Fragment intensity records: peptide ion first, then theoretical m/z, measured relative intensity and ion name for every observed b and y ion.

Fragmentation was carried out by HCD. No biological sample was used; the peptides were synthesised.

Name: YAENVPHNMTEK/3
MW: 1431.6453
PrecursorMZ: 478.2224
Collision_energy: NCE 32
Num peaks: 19
147.113 37 y1
235.108 22 b2
276.155 4 y2
364.150 1 b3
377.203 4 y3
380.176 9 y6++
428.703 43 y7++
463.212 1 b8++
478.237 23 y8++
508.244 5 y4
535.258 4 y9++
579.256 1 b10++
599.780 6 y10++
622.286 20 y5
635.298 12 y11++
759.345 13 y6
856.398 100 y7
955.467 6 y8
1069.510 3 y9

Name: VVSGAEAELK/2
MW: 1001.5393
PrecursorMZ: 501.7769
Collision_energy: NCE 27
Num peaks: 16
147.113 1 y1
199.144 28 b2
260.197 3 y2
286.176 2 b3
330.682 1 y6++
389.239 1 y3
402.709 2 y8++
414.235 1 b5
452.243 2 y9++
460.277 3 y4
589.319 2 y5
660.356 3 y6
717.378 9 y7
743.357 1 b8
804.410 100 y8
903.478 7 y9

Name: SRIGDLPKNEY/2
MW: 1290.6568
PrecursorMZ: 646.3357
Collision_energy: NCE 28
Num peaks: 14
182.081 34 y1
244.140 7 b2
370.208 5 b7++
425.167 10 y3
491.277 29 b9++
529.273 67 b5
553.262 7 y4
555.799 71 b10++
642.357 100 b6
650.314 35 y5
739.410 8 b7
763.398 16 y6
867.505 64 b8
981.548 17 b9

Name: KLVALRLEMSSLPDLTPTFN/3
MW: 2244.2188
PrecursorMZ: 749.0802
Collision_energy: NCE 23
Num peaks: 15
133.061 30 y1
242.186 2 b2
280.129 17 y2
478.230 64 y4
579.277 9 y5
614.858 4 b11++
671.400 18 b12++
777.440 14 b14++
833.982 24 b15++
884.505 100 b16++
904.441 4 y8
983.556 20 b18++
1002.527 6 y18++
1057.090 16 b19++
1341.792 4 b12

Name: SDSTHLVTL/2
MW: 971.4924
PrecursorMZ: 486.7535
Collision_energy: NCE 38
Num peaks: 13
132.102 78 y1
203.066 34 b2
233.150 78 y2
264.606 4 b5++
290.098 1 b3
321.148 2 b6++
391.146 1 b4
528.205 100 b5
582.361 1 y5
641.289 84 b6
740.357 18 b7
770.441 1 y7
841.405 1 b8

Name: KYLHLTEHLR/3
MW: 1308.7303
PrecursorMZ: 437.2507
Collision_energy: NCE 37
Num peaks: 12
175.119 91 y1
213.135 8 y3++
271.658 5 b4++
288.203 23 y2
425.262 36 y3
453.251 39 y7++
509.793 5 y8++
542.309 20 b4
554.305 29 y4
655.352 100 y5
768.436 73 y6
905.495 14 y7

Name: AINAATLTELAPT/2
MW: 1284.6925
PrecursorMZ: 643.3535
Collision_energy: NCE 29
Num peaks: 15
120.066 1 y1
185.128 4 b2
217.118 100 y2
288.155 6 y3
299.171 4 b3
370.208 4 b4
401.239 1 y4
441.246 3 b5
542.293 3 b6
631.330 1 y6
655.377 2 b7
756.425 1 b8
885.468 5 b9
998.552 3 b10
1069.589 2 b11

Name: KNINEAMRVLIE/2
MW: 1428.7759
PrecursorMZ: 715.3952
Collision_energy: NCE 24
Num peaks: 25
148.060 7 y1
243.145 5 b2
261.145 12 y2
356.229 8 b3
374.229 2 y3
470.272 2 b4
473.297 1 y4
479.250 3 b8++
528.785 9 b9++
585.327 64 b10++
599.315 5 b5
629.398 5 y5
641.869 100 b11++
651.348 1 y11++
670.352 2 b6
760.439 5 y6
801.392 3 b7
831.476 10 y7
957.493 1 b8
960.518 7 y8
1056.562 3 b9
1074.561 15 y9
1169.646 6 b10
1187.645 12 y10
1301.688 14 y11

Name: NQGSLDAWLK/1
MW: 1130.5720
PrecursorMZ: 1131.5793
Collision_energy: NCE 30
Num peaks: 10
446.276 42 y3
517.313 100 y4
615.273 10 b6
632.340 29 y5
686.310 31 b7
745.424 12 y6
832.456 11 y7
872.390 61 b8
889.478 64 y8
985.474 52 b9

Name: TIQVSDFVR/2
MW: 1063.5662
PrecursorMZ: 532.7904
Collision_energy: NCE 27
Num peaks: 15
175.119 6 y1
215.139 37 b2
274.187 6 y2
312.161 8 y5++
343.198 28 b3
421.256 14 y3
425.725 15 y7++
442.266 5 b4
482.267 3 y8++
529.298 1 b5
536.283 10 y4
623.315 60 y5
722.383 59 y6
850.442 100 y7
963.526 1 y8

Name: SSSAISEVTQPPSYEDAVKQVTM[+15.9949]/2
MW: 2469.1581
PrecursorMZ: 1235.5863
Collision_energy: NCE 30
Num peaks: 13
267.101 13 y2
333.140 27 b4
446.225 14 b5
622.323 23 y5
662.299 17 b7
740.853 10 y13++
761.368 16 b8
792.428 8 y7
862.415 9 b9
990.474 7 b10
1087.527 6 b11
1383.646 8 y12
1480.699 100 y13

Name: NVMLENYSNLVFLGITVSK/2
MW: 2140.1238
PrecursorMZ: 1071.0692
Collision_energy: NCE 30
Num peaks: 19
147.113 8 y1
214.119 96 b2
234.145 32 y2
333.213 10 y3
345.159 100 b3
434.261 59 y4
458.243 29 b4
587.286 10 b5
604.366 75 y6
717.451 39 y7
864.519 99 y8
963.587 48 y9
1076.671 11 y10
1178.551 12 b10
1190.714 12 y11
1277.746 56 y12
1440.810 13 y13
1554.853 42 y14
1683.895 14 y15

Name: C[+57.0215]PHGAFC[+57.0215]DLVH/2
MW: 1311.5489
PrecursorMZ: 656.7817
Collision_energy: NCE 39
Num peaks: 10
156.077 100 y1
255.145 7 y2
395.150 4 b3
452.171 2 b4
523.208 3 b5
528.240 3 y9++
643.287 2 y5
670.277 2 b6
918.414 3 y8
945.334 4 b8

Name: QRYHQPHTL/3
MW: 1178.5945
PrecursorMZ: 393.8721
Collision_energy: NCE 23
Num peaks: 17
132.102 17 y1
233.150 60 y2
285.167 6 b2
293.148 38 b4++
298.164 5 y5++
357.178 79 b5++
370.208 16 y3
405.704 9 b6++
448.225 14 y7++
448.230 14 b3
467.261 54 y4
474.233 100 b7++
524.757 35 b8++
526.275 4 y8++
585.289 73 b4
595.320 11 y5
713.348 42 b5